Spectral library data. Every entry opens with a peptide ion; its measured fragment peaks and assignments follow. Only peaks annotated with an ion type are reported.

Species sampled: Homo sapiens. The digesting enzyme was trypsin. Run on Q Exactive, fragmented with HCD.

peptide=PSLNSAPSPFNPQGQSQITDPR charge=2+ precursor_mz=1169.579
1) 157.098 2 = a2
2) 167.082 4 = b2-H2O
3) 175.119 9 = y1
4) 185.092 6 = b2
5) 202.082 2 = int NS
6) 217.133 1 = int PF-CO
7) 245.127 1 = int PF
8) 254.162 2 = y2-H2O
9) 255.145 3 = y2-NH3
10) 272.172 100 = y2
11) 273.120 2 = int NSA
12) 280.165 5 = b3-H2O
13) 297.157 1 = int SLN-H2O
14) 298.177 3 = b3
15) 315.167 1 = int SLN
16) 359.172 5 = int PFN
17) 384.224 1 = a4
18) 411.200 2 = int PQGQ
19) 412.221 7 = b4
20) 429.212 1 = int PSPF
21) 481.244 2 = b5-H2O
22) 488.247 2 = y4
23) 499.249 3 = b5
24) 542.295 3 = a6
25) 552.280 6 = b6-H2O
26) 570.287 4 = b6
27) 601.331 1 = y5
28) 729.389 1 = y6
29) 736.359 1 = b8-H2O
30) 737.352 1 = b8-NH3
31) 754.374 1 = b8
32) 792.888 2 = y14^2
33) 816.420 2 = y7
34) 884.935 2 = y16^2
35) 955.452 6 = y18-NH3^2
36) 1001.492 4 = y9
37) 1112.544 2 = b11
38) 1226.615 14 = y11
39) 1340.663 3 = y12
40) 1584.790 6 = y14
41) 1671.785 1 = y15
42) 1751.818 1 = y16-NH3
43) 1768.863 14 = y16
44) 1839.871 2 = y17
Confidence: 99%